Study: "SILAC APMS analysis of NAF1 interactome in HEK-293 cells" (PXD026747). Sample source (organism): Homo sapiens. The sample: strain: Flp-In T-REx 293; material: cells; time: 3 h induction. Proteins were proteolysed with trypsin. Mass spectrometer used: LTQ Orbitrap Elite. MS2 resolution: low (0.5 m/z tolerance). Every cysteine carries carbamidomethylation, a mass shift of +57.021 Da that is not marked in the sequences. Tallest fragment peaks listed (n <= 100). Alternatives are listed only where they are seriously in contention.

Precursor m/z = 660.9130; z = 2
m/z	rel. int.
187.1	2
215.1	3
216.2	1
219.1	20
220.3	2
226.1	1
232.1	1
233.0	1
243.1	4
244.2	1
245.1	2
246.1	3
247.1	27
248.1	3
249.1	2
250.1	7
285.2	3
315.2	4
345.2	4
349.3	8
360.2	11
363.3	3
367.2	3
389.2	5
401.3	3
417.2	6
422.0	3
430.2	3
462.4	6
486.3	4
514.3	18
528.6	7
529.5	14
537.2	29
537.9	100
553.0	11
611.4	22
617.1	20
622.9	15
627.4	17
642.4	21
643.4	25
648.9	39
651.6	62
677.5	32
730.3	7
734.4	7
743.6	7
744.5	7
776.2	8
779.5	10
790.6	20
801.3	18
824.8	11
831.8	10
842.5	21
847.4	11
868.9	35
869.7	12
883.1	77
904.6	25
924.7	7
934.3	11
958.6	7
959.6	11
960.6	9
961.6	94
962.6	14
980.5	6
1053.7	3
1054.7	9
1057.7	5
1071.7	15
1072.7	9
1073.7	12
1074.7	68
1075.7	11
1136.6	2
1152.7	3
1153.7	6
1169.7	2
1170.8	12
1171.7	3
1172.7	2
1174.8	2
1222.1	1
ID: VFIGNLNTLVVK(+4) (99%)
Formula: C62H101[2H]4N15O16
Monoisotopic mass: 1319.8115 Da
Precursor error: -0.0 ppm
Explained intensity: 55%
Cleavages seen: 10 of 11
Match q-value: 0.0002
Measured neutral mass: 1319.811 Da
Fragment ions:
- 537.9: y10++
- 961.6: y9+
- 1074.7: y10+
- 651.6: prec-H2O++
- 677.5: y6+
- 247.1: b2+
- 904.6: y8+
- 611.4: y11++
- 842.5: b8-NH3+
- 219.1: a2+
- 790.6: y7+
- 514.3: b5-NH3+
- 627.4: b6-NH3+
- 1071.7: b10+
- 962.6: y9+ isotope
- 1170.8: b11+
- 1075.7: y10+ isotope
- 360.2: b3+
- 1072.7: b10+ isotope
- 1054.7: b10-NH3+
- 349.3: y3+
- 250.1: y2+
- 417.2: b4+
- 1153.7: b11-NH3+
- 462.4: y4+
- 389.2: a4+
- 1057.7: y10-NH3+
- 1053.7: b10-H2O+
- 1171.7: b11+ isotope
- 1152.7: b11-H2O+